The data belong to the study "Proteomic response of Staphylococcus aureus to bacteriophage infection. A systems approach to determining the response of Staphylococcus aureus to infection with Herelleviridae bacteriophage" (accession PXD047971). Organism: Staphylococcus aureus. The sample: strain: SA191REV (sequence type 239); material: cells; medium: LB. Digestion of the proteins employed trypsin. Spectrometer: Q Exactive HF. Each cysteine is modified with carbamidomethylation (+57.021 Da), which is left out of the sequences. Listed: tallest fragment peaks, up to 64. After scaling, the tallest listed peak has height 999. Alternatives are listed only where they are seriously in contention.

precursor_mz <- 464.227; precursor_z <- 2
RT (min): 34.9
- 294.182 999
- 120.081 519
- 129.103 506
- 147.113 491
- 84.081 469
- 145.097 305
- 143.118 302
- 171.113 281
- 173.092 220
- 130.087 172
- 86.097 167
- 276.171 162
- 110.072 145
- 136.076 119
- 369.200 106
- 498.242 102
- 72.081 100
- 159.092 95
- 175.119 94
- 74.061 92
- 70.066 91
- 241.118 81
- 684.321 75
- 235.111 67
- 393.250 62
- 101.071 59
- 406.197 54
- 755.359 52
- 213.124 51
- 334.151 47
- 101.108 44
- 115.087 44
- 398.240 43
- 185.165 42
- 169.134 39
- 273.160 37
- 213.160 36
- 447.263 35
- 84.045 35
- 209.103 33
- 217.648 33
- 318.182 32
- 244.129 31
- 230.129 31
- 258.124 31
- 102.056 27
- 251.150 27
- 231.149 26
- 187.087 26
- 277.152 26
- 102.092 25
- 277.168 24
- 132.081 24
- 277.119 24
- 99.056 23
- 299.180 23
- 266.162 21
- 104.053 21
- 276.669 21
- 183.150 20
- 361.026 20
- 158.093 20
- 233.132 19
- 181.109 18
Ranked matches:
- TAAWEGHR, probability 0.70
Measured neutral mass: 926.439 Da
Peaks accounted for:
- 294.182 999 unknown
- 120.081 519 unknown
- 129.103 506 unknown
- 147.113 491 unknown
- 84.081 469 unknown
- 145.097 305 a2+
- 143.118 302 unknown
- 171.113 281 unknown
- 173.092 220 b2+
- 130.087 172 unknown
- 86.097 167 unknown
- 276.171 162 unknown
- 110.072 145 imm(H)
- 136.076 119 unknown
- 369.200 106 y3+
- 498.242 102 y4+
- 72.081 100 unknown
- 159.092 95 imm(W)
- 175.119 94 y1+
- 74.061 92 a1+
- 70.066 91 unknown
- 241.118 81 unknown
- 684.321 75 y5+
- 235.111 67 unknown
- 393.250 62 unknown
- 101.071 59 unknown
- 406.197 54 unknown
- 755.359 52 y6+
- 213.124 51 unknown
- 334.151 47 y5-NH3++
- 101.108 44 unknown
- 115.087 44 unknown
- 398.240 43 unknown
- 185.165 42 unknown
- 169.134 39 unknown
- 273.160 37 unknown
- 213.160 36 unknown
- 447.263 35 unknown
- 84.045 35 imm(E-H2O)
- 209.103 33 unknown
- 217.648 33 unknown
- 318.182 32 unknown
- 244.129 31 b3+
- 230.129 31 unknown
- 258.124 31 unknown
- 102.056 27 imm(E)
- 251.150 27 unknown
- 231.149 26 unknown
- 187.087 26 unknown
- 277.152 26 unknown
- 102.092 25 unknown
- 277.168 24 unknown
- 132.081 24 unknown
- 277.119 24 unknown
- 99.056 23 unknown
- 299.180 23 unknown
- 266.162 21 unknown
- 104.053 21 unknown
- 276.669 21 unknown
- 183.150 20 unknown
- 361.026 20 unknown
- 158.093 20 y1-NH3+
- 233.132 19 unknown
- 181.109 18 unknown